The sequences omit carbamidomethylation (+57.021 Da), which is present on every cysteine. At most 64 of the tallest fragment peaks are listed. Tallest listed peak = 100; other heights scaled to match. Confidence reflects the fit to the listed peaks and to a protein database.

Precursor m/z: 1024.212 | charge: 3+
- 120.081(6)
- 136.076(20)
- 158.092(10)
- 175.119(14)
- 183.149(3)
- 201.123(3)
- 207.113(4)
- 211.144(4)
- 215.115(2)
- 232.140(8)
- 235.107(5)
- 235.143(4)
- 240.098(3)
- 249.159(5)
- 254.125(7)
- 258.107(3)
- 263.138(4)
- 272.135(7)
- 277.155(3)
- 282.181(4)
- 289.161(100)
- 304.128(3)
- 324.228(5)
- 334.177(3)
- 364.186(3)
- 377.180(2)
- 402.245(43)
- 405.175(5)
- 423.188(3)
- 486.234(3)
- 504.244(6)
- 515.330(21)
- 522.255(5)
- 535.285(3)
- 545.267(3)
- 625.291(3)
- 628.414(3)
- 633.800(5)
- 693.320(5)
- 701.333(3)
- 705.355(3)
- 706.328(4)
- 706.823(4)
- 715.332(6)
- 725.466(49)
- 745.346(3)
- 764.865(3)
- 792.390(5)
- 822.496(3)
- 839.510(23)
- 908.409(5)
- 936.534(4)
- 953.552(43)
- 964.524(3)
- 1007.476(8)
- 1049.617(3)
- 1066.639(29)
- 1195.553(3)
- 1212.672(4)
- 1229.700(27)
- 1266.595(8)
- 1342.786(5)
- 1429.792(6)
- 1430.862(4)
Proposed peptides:
* TSSFVSQSNKEAYVISLYINNPLLIGGR [0.99]
Modified residues: none; Calculated monoisotopic mass: 3069.6135 Da; Organism: Homo sapiens; Residues the ladder does not order: T1-F4, S6-E11, I15-S16
Fragment annotation:
- y3+, 289.16
- y7+, 725.47
- y4+, 402.25
- y9+, 953.55
- y10+, 1066.64
- y11+, 1229.70
- y8+, 839.51
- y5+, 515.33
- immonium Y, 136.08
- y1+, 175.12
- y1-NH3+, 158.09
- y2+, 232.14
- b12+, 1266.60
- y3-NH3+, 272.14
- b13++, 715.33
- immonium F, 120.08
- b5-H2O+, 504.24
- b4-H2O+, 405.18
- int LY-CO, 249.16
- b5+, 522.26
- int SF, 235.11
- int PLL, 324.23
- b12++, 633.80
- y12+, 1342.79
- int YV-CO, 235.14
- int YV, 263.14
- int SF-CO, 207.11
- b13-NH3++, 706.82
- y11-NH3+, 1212.67
- b13-H2O++, 706.33
- int PL, 211.14
- b3-H2O+, 258.11
- y6+, 628.41
- int SLY, 364.19
- int PL-CO, 183.15
- y10-NH3+, 1049.62
- int SFV, 334.18
- b14++, 764.87
- int LY, 277.16
- b11+, 1195.55
- int IS, 201.12
- b4+, 423.19
- b12-NH3++, 625.29
- y2-NH3+, 215.12

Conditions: Taxon: Homo sapiens. Protein cleavage by trypsin. Ion dissociation was performed by HCD.